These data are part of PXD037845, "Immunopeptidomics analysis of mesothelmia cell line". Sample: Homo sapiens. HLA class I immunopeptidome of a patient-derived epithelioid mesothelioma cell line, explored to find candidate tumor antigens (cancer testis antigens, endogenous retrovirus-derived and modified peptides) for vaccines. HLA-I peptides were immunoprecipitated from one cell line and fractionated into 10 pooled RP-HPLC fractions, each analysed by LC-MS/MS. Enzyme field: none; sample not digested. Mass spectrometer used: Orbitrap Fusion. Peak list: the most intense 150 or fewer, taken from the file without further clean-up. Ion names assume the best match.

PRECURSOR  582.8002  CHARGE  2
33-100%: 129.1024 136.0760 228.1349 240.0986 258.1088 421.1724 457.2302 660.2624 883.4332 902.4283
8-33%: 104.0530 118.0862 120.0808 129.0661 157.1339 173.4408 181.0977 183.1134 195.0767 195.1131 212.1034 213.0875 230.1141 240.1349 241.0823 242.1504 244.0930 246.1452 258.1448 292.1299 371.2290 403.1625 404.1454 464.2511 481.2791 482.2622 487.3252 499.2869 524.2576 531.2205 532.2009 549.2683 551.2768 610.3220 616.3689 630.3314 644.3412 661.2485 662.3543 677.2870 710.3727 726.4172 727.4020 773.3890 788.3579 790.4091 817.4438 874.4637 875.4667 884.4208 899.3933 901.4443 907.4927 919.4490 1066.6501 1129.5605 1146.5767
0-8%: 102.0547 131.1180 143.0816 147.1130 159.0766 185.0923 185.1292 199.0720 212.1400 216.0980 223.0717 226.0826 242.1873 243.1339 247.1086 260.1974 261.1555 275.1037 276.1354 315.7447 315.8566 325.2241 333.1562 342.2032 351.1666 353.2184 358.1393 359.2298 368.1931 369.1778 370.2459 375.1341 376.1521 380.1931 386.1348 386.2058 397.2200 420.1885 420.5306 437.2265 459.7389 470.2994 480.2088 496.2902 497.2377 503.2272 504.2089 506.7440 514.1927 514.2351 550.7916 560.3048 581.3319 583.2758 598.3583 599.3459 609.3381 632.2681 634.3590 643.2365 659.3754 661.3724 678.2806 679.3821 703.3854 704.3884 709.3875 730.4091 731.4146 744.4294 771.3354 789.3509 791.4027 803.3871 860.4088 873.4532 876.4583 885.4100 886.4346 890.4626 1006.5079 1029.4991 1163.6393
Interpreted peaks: 136.0760 imm(Y); 660.2624 b5-H2O; 228.1349 y2-H2O; 421.1724 b3; 240.0986 b2-H2O; 902.4283 b7-NH3; 258.1088 b2; 292.1299 YQ internal; 661.2485 b5-NH3; 788.3579 b6-H2O; 901.4443 b7-H2O; 230.1141 a2; 616.3689 y5; 240.1349 EK-H2O internal; 531.2205 b4-H2O; 727.4020 y6-NH3; 404.1454 b3-NH3; 403.1625 b3-H2O; 241.0823 b2-NH3; 499.2869 QEKL internal; 487.3252 y4; 242.1504 LQ internal; 907.4927 y7; 919.4490 b7; 258.1448 EK internal; 118.0862 y1; 246.1452 y2; 371.2290 EKL internal; 532.2009 b4-NH3; 524.2576 b8++; 726.4172 y6-H2O; 549.2683 YQEK internal; 386.2058 QEK internal; 353.2184 EKL-H2O internal; 744.4294 y6; 890.4626 y7-NH3; 368.1931 QEK-H2O internal; 470.2994 y4-NH3; 789.3509 b6-NH3; 1029.4991 b8-H2O; 102.0547 imm(E); 370.2459 KLQ internal; 359.2298 y3; 342.2032 y3-NH3; 678.2806 b5; 598.3583 y5-H2O; 599.3459 y5-NH3; 242.1873 KL internal
Peptide matches: {"QEYQEKLQV": "near certain, 99%"}
Modifications: none
Calculated monoisotopic mass: 1163.5823 Da
Precursor mass error: +3.1 ppm
Share of listed intensity explained: 50%
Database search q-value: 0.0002
Source protein: E3 ubiquitin-protein ligase TRIM21 (TRIM21, P19474)
Taxon: Homo sapiens
Precursor neutral mass: 1163.586 Da
Residues the ladder does not order: Q1-E2